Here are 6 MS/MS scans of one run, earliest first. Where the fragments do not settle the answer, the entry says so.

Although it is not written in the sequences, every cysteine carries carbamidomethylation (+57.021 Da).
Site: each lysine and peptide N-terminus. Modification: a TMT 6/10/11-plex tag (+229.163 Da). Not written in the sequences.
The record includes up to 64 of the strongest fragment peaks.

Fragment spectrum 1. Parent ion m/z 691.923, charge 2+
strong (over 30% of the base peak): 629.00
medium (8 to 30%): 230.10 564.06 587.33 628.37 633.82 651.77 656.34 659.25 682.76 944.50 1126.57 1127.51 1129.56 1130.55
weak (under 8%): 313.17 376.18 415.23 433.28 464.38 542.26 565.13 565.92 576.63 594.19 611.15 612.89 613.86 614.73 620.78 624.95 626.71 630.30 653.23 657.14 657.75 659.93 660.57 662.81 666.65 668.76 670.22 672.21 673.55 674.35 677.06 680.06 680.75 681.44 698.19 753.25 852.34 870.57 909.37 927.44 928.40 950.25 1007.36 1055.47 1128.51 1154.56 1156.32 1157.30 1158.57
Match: unidentified

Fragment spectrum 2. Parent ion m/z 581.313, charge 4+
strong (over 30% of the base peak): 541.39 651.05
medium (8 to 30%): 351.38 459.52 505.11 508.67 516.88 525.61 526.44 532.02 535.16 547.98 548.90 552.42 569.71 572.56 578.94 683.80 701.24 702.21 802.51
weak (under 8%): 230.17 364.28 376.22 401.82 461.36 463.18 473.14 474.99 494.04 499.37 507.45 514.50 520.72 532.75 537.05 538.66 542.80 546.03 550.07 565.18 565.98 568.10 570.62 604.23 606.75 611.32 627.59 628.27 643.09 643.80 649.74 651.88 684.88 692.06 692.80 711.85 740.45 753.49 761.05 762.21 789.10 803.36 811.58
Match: KAS[+79.9663]VSNEEHTPVEK 0.65; or KASVS[+79.9663]NEEHTPVEK 0.25
The site of the modification is ambiguous.
From protein: Chimaerin (Chn2, Q3V2R3)
Location: 179-192
Peak annotations (top candidate):
364.28	b3-H3PO4^2
376.22	y1
505.11	y2
525.61	y7-H2O^2
541.39	b10^3
578.94	b7-H3PO4^2
604.23	y3
701.24	y4
702.21	y4 iso1
711.85	b9-H3PO4^2
802.51	y5 or b10-H2O^2

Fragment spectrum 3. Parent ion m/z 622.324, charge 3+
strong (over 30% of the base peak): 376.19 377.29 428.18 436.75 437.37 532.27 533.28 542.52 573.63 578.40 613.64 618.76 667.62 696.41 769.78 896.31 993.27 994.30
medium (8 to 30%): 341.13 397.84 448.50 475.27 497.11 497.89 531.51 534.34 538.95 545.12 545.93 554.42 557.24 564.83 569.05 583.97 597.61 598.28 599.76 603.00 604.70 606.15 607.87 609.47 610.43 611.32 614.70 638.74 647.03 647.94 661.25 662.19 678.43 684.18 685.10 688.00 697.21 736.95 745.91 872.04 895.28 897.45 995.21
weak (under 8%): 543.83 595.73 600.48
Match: LSNAS[+79.9663]PNPNEGVK 0.60; or LS[+79.9663]NASPNPNEGVK 0.25
The site of the modification is ambiguous.
Peak annotations (top candidate):
376.19	y1
377.29	y1 iso1
436.75	y6^2
448.50	b7-H3PO4^2
475.27	y2
497.11	b7^2 or b8-H3PO4^2
532.27	y3
542.52	y8^2
598.28	b4-NH3
603.00	b9^2
647.03	b11-H3PO4^2
661.25	y4 or y10^2
667.62	b10^2
993.27	b7

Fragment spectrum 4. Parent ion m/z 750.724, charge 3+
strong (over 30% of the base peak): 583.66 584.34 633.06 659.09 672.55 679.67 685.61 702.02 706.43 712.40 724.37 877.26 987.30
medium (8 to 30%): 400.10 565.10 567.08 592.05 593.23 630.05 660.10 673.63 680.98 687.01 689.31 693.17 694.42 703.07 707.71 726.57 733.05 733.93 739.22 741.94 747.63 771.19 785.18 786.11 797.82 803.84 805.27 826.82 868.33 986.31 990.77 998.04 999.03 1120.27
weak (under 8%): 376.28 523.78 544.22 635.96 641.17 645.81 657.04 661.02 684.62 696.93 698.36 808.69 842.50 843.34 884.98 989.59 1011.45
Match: NTVDIVDKPENS[+79.9663]PQR 0.80
Peak annotations:
400.10	y3
544.22	b3
567.08	y4
583.66	y8-H3PO4^2
633.06	y8^2
659.09	b4
660.10	b4 iso1
672.55	b8^2
680.98	y5
785.18	b10^2
842.50	b11^2
843.34	a6
877.26	b12-H3PO4^2
986.31	b7
989.59	b14-H3PO4^2

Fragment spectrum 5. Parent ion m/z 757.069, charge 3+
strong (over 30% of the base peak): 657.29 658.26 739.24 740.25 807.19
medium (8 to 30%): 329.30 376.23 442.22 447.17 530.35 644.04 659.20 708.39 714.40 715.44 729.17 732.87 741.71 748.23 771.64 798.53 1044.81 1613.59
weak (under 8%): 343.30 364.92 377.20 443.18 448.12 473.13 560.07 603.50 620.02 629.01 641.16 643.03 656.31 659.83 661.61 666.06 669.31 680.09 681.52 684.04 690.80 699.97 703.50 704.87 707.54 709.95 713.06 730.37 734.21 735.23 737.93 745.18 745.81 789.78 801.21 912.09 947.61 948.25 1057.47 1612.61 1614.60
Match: not identified

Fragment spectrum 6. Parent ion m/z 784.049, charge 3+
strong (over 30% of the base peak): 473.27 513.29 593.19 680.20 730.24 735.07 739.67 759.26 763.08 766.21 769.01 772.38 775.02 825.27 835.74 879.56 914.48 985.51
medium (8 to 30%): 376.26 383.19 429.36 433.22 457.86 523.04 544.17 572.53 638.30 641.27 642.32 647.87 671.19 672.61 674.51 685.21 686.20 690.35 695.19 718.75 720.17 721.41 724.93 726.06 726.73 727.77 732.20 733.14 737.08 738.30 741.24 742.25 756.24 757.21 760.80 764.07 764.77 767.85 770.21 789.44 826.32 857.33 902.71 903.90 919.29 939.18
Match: EAFLVLS[+79.9663]DEEDLSCGK 0.85
Modified residues: phosphorylation on S7
From protein: Activating transcription factor 7-interacting protein 1 (Atf7ip, Q7TT18)
Location: 527-542
Order taken from the database: E1-L4, D8-L12
Peak annotations:
376.26	y1
433.22	y2
593.19	y3
641.27	y9^2
680.20	y4
690.35	b4
724.93	y10^2
730.24	b11-H3PO4^2
789.44	b5
835.74	b12^2
879.56	b13^2

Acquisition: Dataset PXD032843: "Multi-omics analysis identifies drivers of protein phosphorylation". Taxonomy: Mus musculus. The study asks which genetic factors drive protein phosphorylation across genetically diverse mice. Heart, kidney and liver from one male and one female mouse of each of 58 Collaborative Cross strains were profiled for proteins, phosphopeptides and transcripts. Phosphorylation QTL were mapped and mediation analysis identified kinases and other regulators. Each run is a TMT multiplex of many mice. The digest was prepared with trypsin. Fragmentation by CID. Fragment tolerance: 0.5 m/z.